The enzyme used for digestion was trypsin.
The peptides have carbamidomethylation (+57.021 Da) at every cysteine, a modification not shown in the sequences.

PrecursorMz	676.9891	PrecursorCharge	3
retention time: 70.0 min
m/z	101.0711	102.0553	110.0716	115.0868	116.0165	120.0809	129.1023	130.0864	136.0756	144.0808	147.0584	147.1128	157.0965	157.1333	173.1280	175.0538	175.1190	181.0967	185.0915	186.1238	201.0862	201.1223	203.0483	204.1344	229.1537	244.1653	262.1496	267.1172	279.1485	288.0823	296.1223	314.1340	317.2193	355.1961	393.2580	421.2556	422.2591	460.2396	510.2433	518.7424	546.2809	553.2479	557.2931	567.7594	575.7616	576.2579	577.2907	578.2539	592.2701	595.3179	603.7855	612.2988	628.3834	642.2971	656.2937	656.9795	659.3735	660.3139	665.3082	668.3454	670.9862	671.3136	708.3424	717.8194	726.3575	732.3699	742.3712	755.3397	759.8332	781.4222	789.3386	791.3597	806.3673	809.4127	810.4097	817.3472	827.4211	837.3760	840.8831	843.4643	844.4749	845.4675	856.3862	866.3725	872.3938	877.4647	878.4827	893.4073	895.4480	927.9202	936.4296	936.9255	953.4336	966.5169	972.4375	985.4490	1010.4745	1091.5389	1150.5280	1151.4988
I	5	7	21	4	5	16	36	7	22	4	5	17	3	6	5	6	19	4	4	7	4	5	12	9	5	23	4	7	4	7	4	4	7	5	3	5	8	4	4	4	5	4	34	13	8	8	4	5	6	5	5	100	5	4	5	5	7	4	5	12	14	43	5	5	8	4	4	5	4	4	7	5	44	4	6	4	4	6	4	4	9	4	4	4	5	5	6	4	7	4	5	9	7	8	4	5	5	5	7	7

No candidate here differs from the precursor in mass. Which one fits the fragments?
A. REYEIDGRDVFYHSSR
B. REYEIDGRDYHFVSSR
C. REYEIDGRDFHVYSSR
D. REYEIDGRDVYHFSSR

Chosen: B (REYEIDGRDYHFVSSR). Series b and y, matched ions: 14 for A, 18 for B, 14 for C and 14 for D.

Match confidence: 99%
Annotation: 612.2988 = y10++ | 806.3673 = b6+ | 671.3136 = prec-NH3+++ | 136.0756 = imm Y | 110.0716 = imm H | 175.1190 = y1+ | 120.0809 = imm F | 670.9862 = prec-H2O+++ | 567.7594 = b9++ | 936.9255 = y15++ | 726.3575 = y12++ | 895.4480 = y7+ | 102.0553 = imm E | 789.3386 = b6-NH3+ | 578.2539 = b4+ | 872.3938 = y14++ | 603.7855 = y10-NH3++ | 791.3597 = b12++ | 595.3179 = y5+ | 717.8194 = b11++ | 1010.4745 = y8+ | 510.2433 = b8++ | 840.8831 = b13++ | 927.9202 = b15++ | 262.1496 = y2+ | 732.3699 = y6+